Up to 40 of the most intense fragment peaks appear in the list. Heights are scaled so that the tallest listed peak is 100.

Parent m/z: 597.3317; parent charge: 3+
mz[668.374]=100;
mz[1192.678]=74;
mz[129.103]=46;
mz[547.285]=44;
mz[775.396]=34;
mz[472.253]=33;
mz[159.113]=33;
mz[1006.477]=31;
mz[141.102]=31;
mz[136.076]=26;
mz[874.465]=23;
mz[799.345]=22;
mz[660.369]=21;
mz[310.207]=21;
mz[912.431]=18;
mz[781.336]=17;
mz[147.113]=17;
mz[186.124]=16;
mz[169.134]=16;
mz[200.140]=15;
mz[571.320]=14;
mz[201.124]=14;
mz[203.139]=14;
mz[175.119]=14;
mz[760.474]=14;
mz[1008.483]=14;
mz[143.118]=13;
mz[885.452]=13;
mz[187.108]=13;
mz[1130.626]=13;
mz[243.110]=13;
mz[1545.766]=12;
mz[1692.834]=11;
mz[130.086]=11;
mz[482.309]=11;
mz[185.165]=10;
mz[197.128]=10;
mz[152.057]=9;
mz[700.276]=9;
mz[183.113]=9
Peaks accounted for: 147.113 is y1 | 547.285 is y6 | 660.369 is y7 | 775.396 is y8 | 874.465 is y9 | 186.124 is b1 | 1130.626 is b9 | 129.103 is y1-H2O | 130.086 is y1-NH3 | 472.253 is y5-H2O | 243.110 is int. GGQ | 136.076 is imm. Y
Matches:
  (+57.02)-KTKPYIQVDIGGGQTK: 0.20
  K(+57.02)TKPYIQVDIGGGQTK: 0.10
Neutral mass: 1788.973 Da

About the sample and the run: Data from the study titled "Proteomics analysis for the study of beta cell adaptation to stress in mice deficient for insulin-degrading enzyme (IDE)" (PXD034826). Sample species: Mus musculus. Experimental condition: strain: NOD; material: pancreatic islets. Digestion was done with trypsin. Acquisition instrument: timsTOF. The software merged each recognised isotope cluster into one peak at charge 1.